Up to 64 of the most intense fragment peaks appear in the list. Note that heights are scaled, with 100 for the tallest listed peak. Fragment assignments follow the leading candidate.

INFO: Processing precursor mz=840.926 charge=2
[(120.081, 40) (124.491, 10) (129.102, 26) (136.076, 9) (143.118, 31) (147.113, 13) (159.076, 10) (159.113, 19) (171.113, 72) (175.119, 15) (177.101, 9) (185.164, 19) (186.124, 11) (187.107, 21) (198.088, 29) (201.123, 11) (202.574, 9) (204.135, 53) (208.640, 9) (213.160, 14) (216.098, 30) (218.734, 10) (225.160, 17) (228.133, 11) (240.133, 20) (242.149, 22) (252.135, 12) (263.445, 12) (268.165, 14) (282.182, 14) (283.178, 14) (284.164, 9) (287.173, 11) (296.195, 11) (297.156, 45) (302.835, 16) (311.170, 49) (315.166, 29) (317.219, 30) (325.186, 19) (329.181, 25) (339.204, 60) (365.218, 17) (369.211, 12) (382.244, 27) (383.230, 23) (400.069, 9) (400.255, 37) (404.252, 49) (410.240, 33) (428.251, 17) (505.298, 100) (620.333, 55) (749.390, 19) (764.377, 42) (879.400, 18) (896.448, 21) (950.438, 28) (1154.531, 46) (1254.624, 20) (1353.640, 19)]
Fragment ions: 120.081 is Imm-F, 129.102 is y1-H2O, 143.118 is a2, 147.113 is y1, 159.076 is int. AS, 171.113 is b2, 186.124 is y2-H2O, 187.107 is y2-NH3, 198.088 is int. GAS-H2O, 201.123 is int. SL, 204.135 is y2, 216.098 is int. GAS, 242.149 is b3, 311.170 is b4-H2O, 315.166 is int. GASV, 317.219 is y3, 329.181 is b4, 400.255 is a5, 404.252 is y4, 410.240 is b5-H2O, 428.251 is b5, 505.298 is y5, 620.333 is y6, 764.377 is y8, 879.400 is y9, 950.438 is y10, 1154.531 is y12
Leading candidate: LGASVVGFADGSN[Deamidated]TSLGK
ID confidence: very strong
Mods: deamidation on N13 | Chemical formula: C72H117N19O27 | Calculated monoisotopic mass: 1679.8366 Da | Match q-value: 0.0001 | Precursor neutral mass: 1679.837 Da | Stretches of unproven order: L1-G2, G7-F8, G11-S12

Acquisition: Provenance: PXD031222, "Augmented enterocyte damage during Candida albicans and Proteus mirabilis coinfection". Species in the dataset: Candida albicans and Proteus mirabilis HI4320. Proteolysis was carried out with trypsin. Analysis was carried out on Q Exactive HF.